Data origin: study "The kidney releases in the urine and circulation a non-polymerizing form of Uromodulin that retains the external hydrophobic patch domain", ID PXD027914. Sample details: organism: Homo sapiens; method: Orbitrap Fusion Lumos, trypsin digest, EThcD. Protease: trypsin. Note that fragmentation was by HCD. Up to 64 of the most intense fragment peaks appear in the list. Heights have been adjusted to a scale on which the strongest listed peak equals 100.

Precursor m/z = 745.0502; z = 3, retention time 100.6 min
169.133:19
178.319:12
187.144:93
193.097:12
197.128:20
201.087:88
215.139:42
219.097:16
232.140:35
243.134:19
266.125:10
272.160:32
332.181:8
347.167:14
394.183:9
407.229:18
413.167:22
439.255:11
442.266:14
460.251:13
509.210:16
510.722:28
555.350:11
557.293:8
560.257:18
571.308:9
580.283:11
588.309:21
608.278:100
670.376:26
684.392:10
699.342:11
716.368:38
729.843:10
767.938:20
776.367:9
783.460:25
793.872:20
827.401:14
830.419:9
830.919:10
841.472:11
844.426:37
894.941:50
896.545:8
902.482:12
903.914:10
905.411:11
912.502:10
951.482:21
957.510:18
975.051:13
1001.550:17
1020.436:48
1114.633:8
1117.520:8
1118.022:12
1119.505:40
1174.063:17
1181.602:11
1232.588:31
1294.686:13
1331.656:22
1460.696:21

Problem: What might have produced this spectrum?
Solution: AGHQDVPAEDVIVEKAEIIEA
How sure: confident, 99%

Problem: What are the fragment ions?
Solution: 608.278 b6, 201.087 y2-H2O, 894.941 b17^2, 1020.436 b10, 1119.505 b11, 1232.588 b12, 510.722 b10^2, 413.167 int. PAED, 1331.656 b13, 951.482 b18^2, 1460.696 b14, 197.128 int. VP, 169.133 int. VP-CO, 243.134 int. EI, 560.257 b11^2, 1001.550 y9, 509.210 b5, 219.097 y2, 442.266 int. KAEI, 902.482 y8, 905.411 b9, 580.283 a6, 830.919 b16^2 M+1, 266.125 b3, 394.183 b4, 776.367 b8, 830.419 b16^2, 332.181 y3, 1114.633 y10
Probable co-eluting peptide: TLGYPVLEVSAHHGNGMEQLQQQLDGR, charge 4, m/z 745.12; its peaks: 215.139 b2, 232.140 y2, 272.160 b3, 347.167 y3, 460.251 y4, 588.309 y5, 716.368 y6, 844.426 y7, 957.510 y8